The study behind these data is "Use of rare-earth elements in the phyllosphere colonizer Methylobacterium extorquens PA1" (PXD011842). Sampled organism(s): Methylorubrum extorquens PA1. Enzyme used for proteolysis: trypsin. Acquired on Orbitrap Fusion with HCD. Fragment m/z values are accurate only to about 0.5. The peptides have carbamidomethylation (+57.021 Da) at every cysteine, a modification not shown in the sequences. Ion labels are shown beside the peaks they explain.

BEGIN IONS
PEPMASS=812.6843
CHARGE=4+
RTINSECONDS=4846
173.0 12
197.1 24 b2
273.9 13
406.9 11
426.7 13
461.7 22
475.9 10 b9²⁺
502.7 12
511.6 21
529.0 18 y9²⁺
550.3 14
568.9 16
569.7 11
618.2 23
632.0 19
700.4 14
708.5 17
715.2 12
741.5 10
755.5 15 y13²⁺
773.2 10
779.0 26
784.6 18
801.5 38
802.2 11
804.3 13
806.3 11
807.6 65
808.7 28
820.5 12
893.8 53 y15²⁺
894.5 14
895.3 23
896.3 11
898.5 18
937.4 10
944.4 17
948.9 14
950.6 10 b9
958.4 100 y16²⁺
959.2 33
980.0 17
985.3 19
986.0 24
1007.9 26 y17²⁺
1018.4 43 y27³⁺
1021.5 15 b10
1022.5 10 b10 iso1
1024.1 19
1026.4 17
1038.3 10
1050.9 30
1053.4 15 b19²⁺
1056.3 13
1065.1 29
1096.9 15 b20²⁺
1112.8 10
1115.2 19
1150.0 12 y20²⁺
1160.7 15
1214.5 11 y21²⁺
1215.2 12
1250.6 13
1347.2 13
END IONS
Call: VPVFIGHAEAVNVEFERPISPEQATEILR [very high, 99%]
Chemical formula: C147H231N39O44
Calculated monoisotopic mass: 3246.7037 Da
Mass error: +1.3 ppm
Explained intensity: 30%
Backbone bonds with an ion: 10 of 28
Protein: Aspartate-semialdehyde dehydrogenase (asd, B7KQK4)
Residues: 236-264
Organism: Methylorubrum extorquens
Observed mass: 3246.708 Da
Stretches of unproven order: V1-P2, V3-A8, V11-N12, F15-E16, R17-I19, P21-R29